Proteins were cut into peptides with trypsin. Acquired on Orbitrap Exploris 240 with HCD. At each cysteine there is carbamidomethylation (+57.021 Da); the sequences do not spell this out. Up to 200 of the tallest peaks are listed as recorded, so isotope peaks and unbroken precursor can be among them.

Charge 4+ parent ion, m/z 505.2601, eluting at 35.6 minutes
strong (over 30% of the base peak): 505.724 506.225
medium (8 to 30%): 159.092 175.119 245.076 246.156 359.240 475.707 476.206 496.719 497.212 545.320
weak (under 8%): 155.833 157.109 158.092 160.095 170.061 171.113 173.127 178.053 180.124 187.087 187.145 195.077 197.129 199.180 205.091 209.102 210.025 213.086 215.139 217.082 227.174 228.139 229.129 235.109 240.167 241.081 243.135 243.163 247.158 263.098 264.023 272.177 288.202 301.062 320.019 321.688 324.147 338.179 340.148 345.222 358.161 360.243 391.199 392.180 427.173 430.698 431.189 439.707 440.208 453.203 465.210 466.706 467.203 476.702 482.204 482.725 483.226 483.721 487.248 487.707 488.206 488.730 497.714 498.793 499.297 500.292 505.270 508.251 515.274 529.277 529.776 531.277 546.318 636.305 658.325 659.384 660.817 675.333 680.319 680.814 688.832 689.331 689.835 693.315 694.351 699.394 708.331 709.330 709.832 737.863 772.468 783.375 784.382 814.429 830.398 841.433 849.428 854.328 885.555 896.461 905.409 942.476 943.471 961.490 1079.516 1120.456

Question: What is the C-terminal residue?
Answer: R (arginine).

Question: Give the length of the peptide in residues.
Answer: The peptide has 16 residues.

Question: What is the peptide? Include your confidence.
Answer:
1. KKGWWYAHFDGPWIAR: 99%

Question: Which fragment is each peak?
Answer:
359.240 → y3
246.156 → y2
175.119 → y1
159.092 → imm W
545.320 → y4
688.832 → b11++
689.331 → b11++ iso1
360.243 → y3 iso1
229.129 → y2-NH3
689.835 → b11++ iso2
699.394 → y6
158.092 → y1-NH3
680.319 → b11-NH3++
961.490 → y8
529.277 → b8++
321.688 → y5++
247.158 → y2 iso1
814.429 → y7
529.776 → b8++ iso1
180.124 → y3++
830.398 → b13++
157.109 → y1-H2O
160.095 → imm W iso1